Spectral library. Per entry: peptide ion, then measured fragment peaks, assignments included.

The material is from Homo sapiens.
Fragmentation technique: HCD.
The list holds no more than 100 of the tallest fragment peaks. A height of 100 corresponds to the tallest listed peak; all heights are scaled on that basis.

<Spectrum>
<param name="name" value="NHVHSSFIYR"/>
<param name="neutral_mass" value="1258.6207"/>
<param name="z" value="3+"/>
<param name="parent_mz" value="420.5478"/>
<m_z>110.072 120.074 120.081 129.103 130.087 136.076 147.077 147.113 149.024 157.061 158.093 166.062 173.130 173.603 175.120 179.094 186.124 201.124 204.135 204.593 206.093 207.089 207.114 209.140 212.140 213.599 217.072 218.057 220.108 222.112 227.595 230.625 233.165 235.083 235.107 237.136 244.622 249.161 249.900 252.109 256.623 265.135 265.629 270.618 278.153 279.135 279.624 283.145 288.140 288.205 289.134 292.037 296.618 304.131 304.163 305.623 307.189 308.173 313.645 316.141 317.219 321.157 322.650 333.168 334.151 338.183 344.149 347.183 351.179 356.184 368.697 373.670 384.181 397.191 417.245 443.213 446.229 451.268 454.185 460.244 471.211 480.285 488.236 489.232 495.761 530.261 551.319 581.322 598.337 599.250 613.361 644.298 685.368 736.384 754.395 772.399 775.334 852.593 909.452 910.473</m_z>
<I>59 5 68 34 8 58 5 8 17 7 16 8 4 5 80 5 8 7 33 4 16 9 15 17 4 20 5 6 7 17 5 30 8 50 13 35 24 16 5 42 5 5 16 5 5 7 4 9 6 8 4 5 5 14 9 6 5 21 4 5 23 39 4 6 5 86 9 6 42 17 5 5 4 6 6 7 5 100 5 5 5 8 17 5 4 15 6 4 69 4 7 5 48 7 6 48 5 5 7 6</I>
<ion>"imm H" "" "imm F" "" "" "imm Y" "" "" "" "" "y1-NH3" "" "" "" "y1" "" "" "" "" "" "" "" "int(SF-CO)" "int(HV-CO)" "" "" "" "" "" "" "" "" "" "b2-NH3" "int(SF)" "int(HV)" "b4^2" "" "" "b2" "" "" "" "" "" "b5-H2O^2" "b5-NH3^2" "" "b5^2" "" "" "" "" "" "" "" "" "" "" "" "" "y2-NH3" "b6-H2O^2" "b3-H2O" "b3-NH3" "y2" "" "" "b3" "" "" "" "" "" "" "" "y7-H2O^2" "y3" "" "a4" "b4-NH3" "" "b4" "" "y8-H2O^2" "" "" "" "y4" "" "" "b6-H2O" "y5" "" "y6-H2O" "y6" "" "" "y7" ""</ion>
</Spectrum>
Confidence: 99%

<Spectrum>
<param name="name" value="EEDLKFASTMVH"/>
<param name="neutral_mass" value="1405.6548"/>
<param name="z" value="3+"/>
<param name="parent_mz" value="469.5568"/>
<m_z>110.071 120.081 129.102 136.075 156.064 156.076 167.081 175.119 183.112 189.087 195.076 200.139 201.123 213.086 229.116 229.154 231.097 233.095 241.082 242.186 242.666 244.120 251.150 253.139 255.144 259.094 269.625 272.170 278.629 287.636 305.143 311.166 345.224 356.107 356.177 358.683 359.243 376.179 386.185 387.272 390.176 398.220 403.152 403.204 419.197 425.711 431.582 434.237 439.712 441.195 442.725 451.548 451.726 452.219 456.770 457.550 458.219 458.306 460.735 464.569 479.978 484.324 487.231 492.294 508.274 517.277 517.786 525.308 527.804 529.343 534.250 538.244 556.778 565.784 566.286 574.264 574.791 575.281 576.271 579.273 581.311 597.286 628.409 639.311 645.301 647.340 664.281 665.295 678.363 711.341 726.342 728.374 744.355 792.367 811.360 815.389 822.480 912.543 976.981 1355.299</m_z>
<I>19 88 61 12 5 100 6 5 4 4 15 14 13 25 5 12 18 3 32 3 13 14 4 5 25 4 6 5 4 13 5 4 5 19 21 17 5 4 39 4 7 6 4 5 3 5 4 4 4 21 11 44 5 32 5 19 7 4 38 4 4 32 50 5 5 17 10 4 4 25 6 33 6 7 7 89 44 33 4 6 5 42 4 5 26 46 9 7 4 28 15 4 69 25 4 18 5 5 4 4</I>
<ion>"imm H" "imm F" "" "" "" "y1" "" "" "" "int(ST)" "" "" "int(DL-CO)" "" "int(DL)" "" "a2" "int(TM)" "b2-H2O" "int(LK)" "" "y4^2" "" "" "y2" "b2" "" "" "y5-H2O^2" "y5^2" "" "" "" "b3-H2O" "" "" "" "" "y3" "" "" "" "" "" "int(STMV)" "" "" "int(KFAS)" "" "" "" "" "y8-H2O^2" "y8-NH3^2" "" "" "" "" "y8^2" "" "" "" "y4" "" "y9-H2O^2" "y9^2" "" "" "" "" "" "" "" "y10-H2O^2" "y10-H2O^2 isotope" "y5" "y10^2" "" "" "" "" "b5-H2O" "" "y11^2" "y6" "" "" "" "" "" "" "" "b6-H2O" "y7" "" "b7-H2O" "" "" "" ""</ion>
</Spectrum>
Confidence: 99%

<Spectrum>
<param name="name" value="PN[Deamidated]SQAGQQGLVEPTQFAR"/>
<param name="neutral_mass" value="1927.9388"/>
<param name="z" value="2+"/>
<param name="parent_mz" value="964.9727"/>
<m_z>101.071 115.087 129.066 157.061 158.092 167.082 175.072 175.119 181.097 186.087 195.076 198.087 200.103 203.066 209.092 213.087 216.098 229.129 230.114 240.098 246.156 252.098 257.124 269.124 270.109 272.124 282.109 287.135 297.119 299.135 299.172 300.119 309.156 313.115 314.147 317.146 327.167 331.125 365.146 368.157 376.198 382.171 383.156 385.183 392.157 393.141 393.225 400.183 402.162 410.167 410.203 411.151 428.177 438.198 444.293 454.191 464.178 471.220 474.236 481.204 482.189 499.215 521.201 521.283 538.227 545.273 553.237 556.237 573.263 622.333 656.301 666.281 667.265 675.352 684.295 701.323 702.359 719.384 812.355 830.415 831.402 848.428 851.369 852.351 869.376 937.439 947.495 954.464 982.459 1060.581 1081.528 1117.602 1210.571 1228.637 1245.659 1356.697 1373.716 1413.712 1430.739 1501.774</m_z>
<I>8 9 4 3 4 11 4 29 2 6 3 2 4 3 3 17 9 4 4 4 10 3 9 3 3 4 9 3 4 6 2 20 6 7 3 10 7 8 4 3 3 2 4 5 4 8 13 3 5 15 3 7 20 3 9 3 3 24 5 7 5 11 4 7 4 2 3 6 15 2 5 3 2 2 14 9 10 100 7 4 3 43 2 2 4 3 33 9 8 12 5 47 4 9 25 3 4 3 16 9</I>
<ion>"imm Q" "" "int(AG)" "" "y1-NH3" "" "int(N[Deamidated]S-CO)" "y1" "" "int(GQ)" "b2-H2O" "int(SQ-H2O)" "int(QA)" "int(N[Deamidated]S)" "" "b2" "int(SQ)" "y2-NH3" "int(TQ)" "" "y2" "" "int(QQ)" "int(SQA-H2O)" "" "a3" "b3-H2O" "int(SQA)" "" "" "int(QGL)" "b3" "int(PTQ-H2O)" "int(N[Deamidated]SQ-H2O)" "int(GQQ)" "" "int(PTQ)" "int(N[Deamidated]SQ)" "" "" "y3-NH3" "" "" "int(QAGQ)" "" "" "y3" "a4" "int(N[Deamidated]SQA)" "b4-H2O" "" "b4-NH3" "b4" "" "" "" "" "a5" "int(PTQF)" "b5-H2O" "b5-NH3" "b5" "" "y4" "b6-H2O" "int(PTQFA)" "" "b6" "" "y5" "a7" "b7-H2O" "b7-NH3" "" "b7" "" "y6-NH3" "y6" "b8" "y7-H2O" "y7-NH3" "y7" "b9-H2O" "b9-NH3" "b9" "" "y8" "a10" "b10" "y9" "b11" "y10" "b12" "y11-NH3" "y11" "y12-NH3" "y12" "y13-NH3" "y13" "y14"</ion>
</Spectrum>
Confidence: 90%

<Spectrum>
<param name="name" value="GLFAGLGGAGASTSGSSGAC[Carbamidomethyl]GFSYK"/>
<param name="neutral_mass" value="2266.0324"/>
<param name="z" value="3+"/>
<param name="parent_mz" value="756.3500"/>
<m_z>159.092 169.098 171.077 171.113 173.129 183.149 186.088 191.118 197.129 212.105 214.083 215.140 219.113 228.134 243.110 269.125 273.160 276.134 286.152 293.161 297.120 299.137 309.182 310.178 314.146 316.150 318.182 328.197 344.198 361.223 381.169 389.222 397.209 400.232 401.220 412.256 418.247 439.235 446.241 456.260 457.283 466.241 488.715 503.264 514.223 514.299 531.329 541.315 544.277 553.817 556.283 559.327 588.351 595.752 601.299 643.066 705.892 711.426 716.412 726.395 738.388 741.352 744.400 759.617 761.326 763.325 763.724 781.986 783.422 788.650 814.368 817.484 832.361 837.861 839.403 845.711 845.861 854.448 857.392 863.478 872.467 880.194 882.617 889.385 913.763 935.440 941.483 942.471 976.414 977.432 1033.478 1063.460 1102.472 1120.476 1189.499 1207.509 1308.551 1359.572 1395.596 1523.670</m_z>
<I>17 5 8 25 7 8 5 12 7 11 5 5 13 6 7 4 21 14 7 5 5 5 5 26 15 6 64 8 6 22 5 25 46 4 12 5 21 4 24 5 8 13 5 5 6 7 40 14 14 6 5 29 11 5 53 5 5 5 6 14 5 5 7 6 63 6 5 18 12 6 5 6 36 5 5 6 5 5 5 7 12 7 6 100 6 7 8 6 64 28 6 32 7 62 7 55 18 13 18 7</I>
<ion>"" "" "" "b2" "" "" "int(GGA)" "int(FA-CO)" "" "" "" "" "int(FA)" "int(GLG)" "int(GGAG)" "" "" "int(FAG)" "" "" "" "" "" "y2" "" "" "b3" "" "" "a4" "y6^2" "b4" "y3" "" "" "" "a5" "" "b5" "" "" "" "y9^2" "" "" "" "a6" "b6-H2O" "y4" "" "" "b6" "" "y12-NH3^2" "y5" "" "" "" "a9" "b9-H2O" "" "" "b9" "" "y6" "" "" "" "b10-H2O" "" "y7-H2O" "" "y7" "" "" "" "y19-H2O^2" "b11-H2O" "" "" "b11" "" "" "y8" "" "" "b12-H2O" "" "y9" "" "" "y10" "y11-H2O" "y11" "y12-H2O" "y12" "y13" "" "y14" "y16"</ion>
</Spectrum>
Confidence: 90%